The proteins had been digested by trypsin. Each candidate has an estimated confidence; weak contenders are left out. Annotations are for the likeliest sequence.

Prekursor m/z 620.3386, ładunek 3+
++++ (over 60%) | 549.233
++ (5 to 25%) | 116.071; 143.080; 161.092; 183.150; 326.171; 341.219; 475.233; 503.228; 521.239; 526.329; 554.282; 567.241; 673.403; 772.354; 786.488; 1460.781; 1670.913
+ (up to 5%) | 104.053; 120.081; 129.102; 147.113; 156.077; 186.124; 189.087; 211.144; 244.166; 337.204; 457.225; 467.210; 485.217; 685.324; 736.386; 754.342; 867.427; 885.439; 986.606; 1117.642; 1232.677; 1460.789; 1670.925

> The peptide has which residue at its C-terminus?
Lysine (K).

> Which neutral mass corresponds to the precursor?
The m/z less the proton mass (1.00728), all multiplied by 3, is 1857.994 Da.

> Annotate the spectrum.
147.113	y1 +K
244.166	y2 +P
341.219	y3 +P
673.403	y6 +FGK
337.204	y6^2
786.488	y7 +L
986.606	y9 +SI
1117.642	y10 +M
1232.677	y11 +D
1460.781	y13 +DL
1670.913	y15 +PI
189.087	b2 +ST
129.102	y1-H2O
161.092	a2
326.171	internal PID
554.282	internal PIDLD
685.324	internal PIDLDM
104.053	Imm-M
120.081	Imm-F

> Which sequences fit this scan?
STPIDLDMSILFGKPPK (confident, 99%)

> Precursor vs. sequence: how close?
m/z calculated: 620.3376. Resulting error: +1.6 ppm.